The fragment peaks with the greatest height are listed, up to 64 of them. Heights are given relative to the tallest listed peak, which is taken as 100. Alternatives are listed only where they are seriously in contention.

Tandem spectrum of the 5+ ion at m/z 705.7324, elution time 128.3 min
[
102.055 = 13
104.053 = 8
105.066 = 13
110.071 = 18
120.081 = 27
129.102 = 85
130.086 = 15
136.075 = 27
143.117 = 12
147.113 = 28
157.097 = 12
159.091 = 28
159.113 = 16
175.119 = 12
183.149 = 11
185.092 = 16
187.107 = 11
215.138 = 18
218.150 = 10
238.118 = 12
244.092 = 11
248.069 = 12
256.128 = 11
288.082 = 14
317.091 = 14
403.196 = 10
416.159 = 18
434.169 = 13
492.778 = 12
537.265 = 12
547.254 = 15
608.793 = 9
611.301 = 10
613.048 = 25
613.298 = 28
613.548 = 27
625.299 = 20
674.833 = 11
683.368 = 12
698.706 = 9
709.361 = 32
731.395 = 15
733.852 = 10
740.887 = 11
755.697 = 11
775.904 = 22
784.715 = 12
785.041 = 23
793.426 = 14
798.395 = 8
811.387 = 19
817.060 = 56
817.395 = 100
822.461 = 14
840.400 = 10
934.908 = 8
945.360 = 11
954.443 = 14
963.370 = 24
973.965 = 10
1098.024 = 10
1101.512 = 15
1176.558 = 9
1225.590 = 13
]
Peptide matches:
1. SC[Carbamidomethyl]SVIEDDGLPSAFTTAHELGHVFNMPHDNVK (0.90)
PTMs: carbamidomethylation on C2 | Theoretical neutral mass: 3523.6137 Da | Intensity explained: 53% | Protein match: A disintegrin and metalloproteinase with thrombospondin motifs 15 (ADAMTS15, Q8TE58) | Residues the ladder does not order: S1-C2, S3-V4, E6-G9, A13-V23, P27-V31
Peak labels: 102.055 [Imm-E] | 104.053 [Imm-M] | 110.071 [Imm-H] | 120.081 [Imm-F] | 129.102 [y1-H2O] | 130.086 [y1-NH3] | 147.113 [y1] | 238.118 [internal PSA-H2O] | 248.069 [b2] | 256.128 [internal PSA] | 288.082 [internal DDG] | 317.091 [b3-H2O] | 403.196 [internal PSAF] | 416.159 [b4-H2O] | 434.169 [b4] | 547.254 [b5] | 709.361 [y6] | 755.697 [y20+++] | 784.715 [y21+++] | 817.060 [y22+++] | 817.395 [y22+++ iso1] | 840.400 [y7] | 945.360 [b9-H2O] | 954.443 [y8] | 963.370 [b9] | 1101.512 [y9] | 1176.558 [y21++]

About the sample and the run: Source organism: Homo sapiens. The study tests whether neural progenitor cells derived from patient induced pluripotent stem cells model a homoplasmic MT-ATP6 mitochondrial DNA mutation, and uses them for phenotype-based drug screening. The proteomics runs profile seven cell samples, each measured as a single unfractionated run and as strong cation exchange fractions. Enzymatic digestion was performed using trypsin. Fragmentation | HCD.